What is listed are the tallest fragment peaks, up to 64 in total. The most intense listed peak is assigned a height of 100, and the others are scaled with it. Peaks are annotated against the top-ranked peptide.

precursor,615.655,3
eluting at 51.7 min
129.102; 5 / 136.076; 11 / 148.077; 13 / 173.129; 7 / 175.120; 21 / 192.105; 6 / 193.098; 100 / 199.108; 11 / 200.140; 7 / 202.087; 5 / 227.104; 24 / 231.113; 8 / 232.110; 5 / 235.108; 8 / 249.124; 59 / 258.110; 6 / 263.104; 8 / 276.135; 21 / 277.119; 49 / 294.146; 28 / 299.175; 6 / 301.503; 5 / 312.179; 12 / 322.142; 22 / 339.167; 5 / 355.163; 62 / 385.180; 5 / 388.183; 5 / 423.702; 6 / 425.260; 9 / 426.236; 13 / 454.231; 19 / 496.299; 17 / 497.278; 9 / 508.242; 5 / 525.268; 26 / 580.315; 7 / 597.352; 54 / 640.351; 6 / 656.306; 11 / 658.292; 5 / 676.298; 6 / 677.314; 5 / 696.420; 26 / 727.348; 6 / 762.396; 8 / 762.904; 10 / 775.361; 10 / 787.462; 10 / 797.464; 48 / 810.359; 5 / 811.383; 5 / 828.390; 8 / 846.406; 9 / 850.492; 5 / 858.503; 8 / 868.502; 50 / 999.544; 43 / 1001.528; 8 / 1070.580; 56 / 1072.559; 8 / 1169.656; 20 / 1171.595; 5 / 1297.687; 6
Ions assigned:
175.12 → y1
312.18 → y2
425.26 → y3
496.30 → y4
597.35 → y5
299.18 → y5²⁺
696.42 → y6
797.46 → y7
868.50 → y8
999.54 → y9
1070.58 → y10
1169.66 → y11
1297.69 → y12
762.40 → y14²⁺
322.14 → b2
676.30 → b5
775.36 → b6
846.41 → b7
148.08 → y2-NH3²⁺
580.32 → y5-NH3
850.49 → y8-H2O
426.24 → y8-NH3²⁺
640.35 → y12-H2O²⁺
658.29 → b5-H2O
828.39 → b7-H2O
193.10 → a1
294.15 → a2
199.11 → internal-TP
227.10 → internal-PE
258.11 → internal-EQ
355.16 → internal-PEQ
454.23 → internal-PEQV
525.27 → internal-PEQVA
656.31 → internal-PEQVAM
136.08 → immonium Y
762.90 → y14²⁺+i
Possible sequences: {"[+57.0215]-YTPEQVAMATVTALHR": 0.65}
Measured neutral mass: 1843.943 Da

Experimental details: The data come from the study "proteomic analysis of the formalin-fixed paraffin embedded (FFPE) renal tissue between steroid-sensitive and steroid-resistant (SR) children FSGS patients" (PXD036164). Taxon: Homo sapiens. Experimental condition: material: kidney biopsy, formalin-fixed paraffin-embedded; clinical group: focal segmental glomerulosclerosis (children). The digest was prepared with trypsin. MS/MS on Q Exactive HF, fragmentation by HCD.